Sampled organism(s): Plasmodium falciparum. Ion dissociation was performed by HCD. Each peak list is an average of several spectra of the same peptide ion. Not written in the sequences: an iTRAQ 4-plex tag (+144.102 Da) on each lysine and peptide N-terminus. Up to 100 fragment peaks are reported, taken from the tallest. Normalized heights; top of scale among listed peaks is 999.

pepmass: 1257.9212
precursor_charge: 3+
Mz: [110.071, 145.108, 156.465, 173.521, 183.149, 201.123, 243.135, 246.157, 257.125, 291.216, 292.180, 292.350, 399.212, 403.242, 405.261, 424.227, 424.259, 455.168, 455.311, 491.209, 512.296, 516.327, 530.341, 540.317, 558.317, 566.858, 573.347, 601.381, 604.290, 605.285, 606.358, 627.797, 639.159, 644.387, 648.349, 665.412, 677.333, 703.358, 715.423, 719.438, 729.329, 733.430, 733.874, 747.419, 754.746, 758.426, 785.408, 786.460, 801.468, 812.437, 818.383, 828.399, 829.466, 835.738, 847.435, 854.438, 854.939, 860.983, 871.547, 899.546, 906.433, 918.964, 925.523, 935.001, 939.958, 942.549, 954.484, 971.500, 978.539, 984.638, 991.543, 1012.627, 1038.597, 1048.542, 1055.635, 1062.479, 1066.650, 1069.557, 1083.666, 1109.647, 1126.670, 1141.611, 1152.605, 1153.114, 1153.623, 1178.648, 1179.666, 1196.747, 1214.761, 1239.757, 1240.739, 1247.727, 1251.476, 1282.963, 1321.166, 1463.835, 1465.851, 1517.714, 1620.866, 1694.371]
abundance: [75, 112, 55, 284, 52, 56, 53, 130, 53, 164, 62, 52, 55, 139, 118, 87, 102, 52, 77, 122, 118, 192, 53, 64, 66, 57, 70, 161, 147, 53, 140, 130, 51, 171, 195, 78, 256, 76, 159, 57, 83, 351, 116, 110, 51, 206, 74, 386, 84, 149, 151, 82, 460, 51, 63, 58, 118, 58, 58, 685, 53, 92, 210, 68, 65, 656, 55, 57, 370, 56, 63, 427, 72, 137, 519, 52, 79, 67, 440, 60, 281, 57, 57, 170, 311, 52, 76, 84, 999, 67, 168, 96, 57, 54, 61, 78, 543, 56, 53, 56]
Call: FLNEHPGGEEVLLEQAGVDASESFEDVGHSSDAR (prob. 90%)
PTMs: only the fixed ones
Calculated mass: 3770.7418 Da
Share of listed intensity explained: 12%
Order not fixed by the main ion series: N3-E4, P6-E10, L13-E14, G17-D26, G28-D32, A33-R34
Fragment annotation: imm. H (110.071) | whole tag (145.108) | y2 (246.157) | b1 (292.180) | b2 (405.261) | b10(2+) (627.797) | b4 (648.349) | b11(2+) (677.333) | y7 (729.329) | b12(2+) (733.874) | b5 (785.408) | y8 (828.399) | b14(2+) (854.939) | b15(2+) (918.964) | b16(2+) (954.484)